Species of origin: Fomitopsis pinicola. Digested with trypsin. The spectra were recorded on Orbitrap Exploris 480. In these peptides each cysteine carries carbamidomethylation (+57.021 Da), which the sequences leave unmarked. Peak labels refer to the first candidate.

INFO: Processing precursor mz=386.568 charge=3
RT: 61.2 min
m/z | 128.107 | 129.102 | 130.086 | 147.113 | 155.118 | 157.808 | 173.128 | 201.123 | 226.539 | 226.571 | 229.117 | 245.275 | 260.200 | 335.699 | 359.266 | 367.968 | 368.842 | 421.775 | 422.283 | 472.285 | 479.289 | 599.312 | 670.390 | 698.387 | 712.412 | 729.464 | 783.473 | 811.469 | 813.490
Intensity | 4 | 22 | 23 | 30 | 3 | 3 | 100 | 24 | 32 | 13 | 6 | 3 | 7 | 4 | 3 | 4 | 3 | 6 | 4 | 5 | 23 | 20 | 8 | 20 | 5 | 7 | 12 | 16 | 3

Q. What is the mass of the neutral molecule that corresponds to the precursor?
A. It comes to 1156.682 Da, via (m/z − 1.00728) × 3.

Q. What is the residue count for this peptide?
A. The peptide has 10 residues.

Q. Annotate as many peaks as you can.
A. 147.11 is y1, 260.20 is y2, 359.27 is y3, 729.46 is y6, 421.78 is y7++, 479.29 is y8++, 201.12 is b2, 129.10 is y1-H2O, 130.09 is y1-NH3, 173.13 is a2, 229.12 is internal LD

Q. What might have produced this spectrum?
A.
- SLDIVRDVLK (secure)

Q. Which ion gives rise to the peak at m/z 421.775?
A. m/z 421.775: y7++, the last 7 residues (IVRDVLK), charge 2+.

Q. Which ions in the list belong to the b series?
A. b2.

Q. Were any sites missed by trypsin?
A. 1 missed, following R6.